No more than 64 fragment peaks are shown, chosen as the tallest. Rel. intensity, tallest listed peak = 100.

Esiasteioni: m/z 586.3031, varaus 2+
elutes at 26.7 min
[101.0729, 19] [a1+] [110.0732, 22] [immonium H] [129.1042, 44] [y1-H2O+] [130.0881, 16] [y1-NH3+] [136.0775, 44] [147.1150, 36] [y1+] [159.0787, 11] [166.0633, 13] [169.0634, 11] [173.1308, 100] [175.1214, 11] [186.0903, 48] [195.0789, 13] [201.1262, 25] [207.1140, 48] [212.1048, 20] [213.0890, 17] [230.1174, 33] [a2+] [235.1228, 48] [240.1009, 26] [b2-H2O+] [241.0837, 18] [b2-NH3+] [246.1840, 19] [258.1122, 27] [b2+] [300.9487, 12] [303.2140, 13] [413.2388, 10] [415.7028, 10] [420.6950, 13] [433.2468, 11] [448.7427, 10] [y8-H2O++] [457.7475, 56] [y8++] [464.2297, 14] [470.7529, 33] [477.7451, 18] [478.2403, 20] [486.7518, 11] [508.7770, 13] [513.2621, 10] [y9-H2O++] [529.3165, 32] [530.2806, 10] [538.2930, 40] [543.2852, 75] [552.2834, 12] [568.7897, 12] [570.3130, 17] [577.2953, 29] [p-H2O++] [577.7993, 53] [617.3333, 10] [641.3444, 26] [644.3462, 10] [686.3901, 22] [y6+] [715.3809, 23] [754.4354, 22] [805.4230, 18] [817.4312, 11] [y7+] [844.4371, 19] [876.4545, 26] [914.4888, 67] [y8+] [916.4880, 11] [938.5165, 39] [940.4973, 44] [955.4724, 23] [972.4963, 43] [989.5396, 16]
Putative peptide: QEPMTSHTLK
Conf.: 0.90
Other contenders: nothing close
Calculated mass: 1170.5703 Da
Precursor mass error: +18.2 ppm
Backbone bonds with an ion: 4 of 9
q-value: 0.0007
Organism: Carnobacterium maltaromaticum
Neutral mass: 1170.592 Da

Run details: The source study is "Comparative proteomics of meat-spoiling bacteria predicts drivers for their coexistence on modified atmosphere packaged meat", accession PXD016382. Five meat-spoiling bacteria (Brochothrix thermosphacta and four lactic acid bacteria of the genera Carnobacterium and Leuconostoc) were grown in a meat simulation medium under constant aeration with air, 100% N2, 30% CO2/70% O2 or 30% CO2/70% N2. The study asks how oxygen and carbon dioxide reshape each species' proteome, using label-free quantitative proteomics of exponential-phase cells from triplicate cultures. Sample details: material: bacterial cells; medium: meat simulation medium; time: exponential growth phase. Proteolysis: trypsin. Instrument used: Q Exactive HF-X. Fragmentation used: HCD.